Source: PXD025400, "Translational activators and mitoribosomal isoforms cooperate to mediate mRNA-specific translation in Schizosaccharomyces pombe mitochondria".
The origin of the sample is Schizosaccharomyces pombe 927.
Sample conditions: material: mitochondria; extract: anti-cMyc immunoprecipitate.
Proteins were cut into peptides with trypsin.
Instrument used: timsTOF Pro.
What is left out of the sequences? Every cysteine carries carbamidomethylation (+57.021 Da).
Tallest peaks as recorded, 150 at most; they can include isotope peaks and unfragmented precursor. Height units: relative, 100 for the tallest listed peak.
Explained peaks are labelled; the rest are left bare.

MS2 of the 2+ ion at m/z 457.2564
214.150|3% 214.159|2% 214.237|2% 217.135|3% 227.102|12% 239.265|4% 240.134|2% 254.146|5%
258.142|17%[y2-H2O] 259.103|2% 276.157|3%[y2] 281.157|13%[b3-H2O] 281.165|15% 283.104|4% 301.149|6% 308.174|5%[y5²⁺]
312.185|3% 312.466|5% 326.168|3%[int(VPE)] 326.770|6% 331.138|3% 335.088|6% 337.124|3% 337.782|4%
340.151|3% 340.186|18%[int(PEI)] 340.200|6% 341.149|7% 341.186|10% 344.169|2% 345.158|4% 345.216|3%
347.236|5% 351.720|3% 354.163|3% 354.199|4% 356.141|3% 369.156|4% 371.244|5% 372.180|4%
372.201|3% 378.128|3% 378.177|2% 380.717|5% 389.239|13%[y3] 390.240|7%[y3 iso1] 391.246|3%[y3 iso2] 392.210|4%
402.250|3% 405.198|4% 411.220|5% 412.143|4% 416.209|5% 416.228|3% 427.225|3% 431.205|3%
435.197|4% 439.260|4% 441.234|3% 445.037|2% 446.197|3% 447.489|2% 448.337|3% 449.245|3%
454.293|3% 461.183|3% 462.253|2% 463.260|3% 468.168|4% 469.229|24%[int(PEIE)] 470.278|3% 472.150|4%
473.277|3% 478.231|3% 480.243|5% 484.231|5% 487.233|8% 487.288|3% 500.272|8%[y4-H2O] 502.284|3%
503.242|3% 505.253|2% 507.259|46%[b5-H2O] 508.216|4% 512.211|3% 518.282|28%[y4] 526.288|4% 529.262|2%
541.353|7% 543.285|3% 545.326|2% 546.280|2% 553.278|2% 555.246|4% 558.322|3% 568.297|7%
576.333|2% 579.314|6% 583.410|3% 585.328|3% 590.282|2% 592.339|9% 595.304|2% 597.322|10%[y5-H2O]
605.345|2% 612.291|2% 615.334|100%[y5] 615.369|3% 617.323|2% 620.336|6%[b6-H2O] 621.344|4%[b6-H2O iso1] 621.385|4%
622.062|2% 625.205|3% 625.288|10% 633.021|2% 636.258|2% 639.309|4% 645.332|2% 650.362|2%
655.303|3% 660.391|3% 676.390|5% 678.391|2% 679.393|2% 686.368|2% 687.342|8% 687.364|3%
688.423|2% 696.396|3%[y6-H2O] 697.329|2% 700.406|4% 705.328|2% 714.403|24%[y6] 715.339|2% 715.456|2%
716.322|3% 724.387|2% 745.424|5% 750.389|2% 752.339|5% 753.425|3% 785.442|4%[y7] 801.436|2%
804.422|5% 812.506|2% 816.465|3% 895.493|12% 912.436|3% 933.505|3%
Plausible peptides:
- QAVPEIEK (99%)
Calculated monoisotopic mass: 912.4916 Da
Precursor mass error: +7.2 ppm
Explained intensity: 41%
Cleavages seen: 6 of 7
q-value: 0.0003
From protein: ATP synthase subunit d, mitochondrial (atp7, O94390)
Species: Schizosaccharomyces pombe
Neutral mass: 912.498 Da
Order not fixed by the main ion series: E7-K8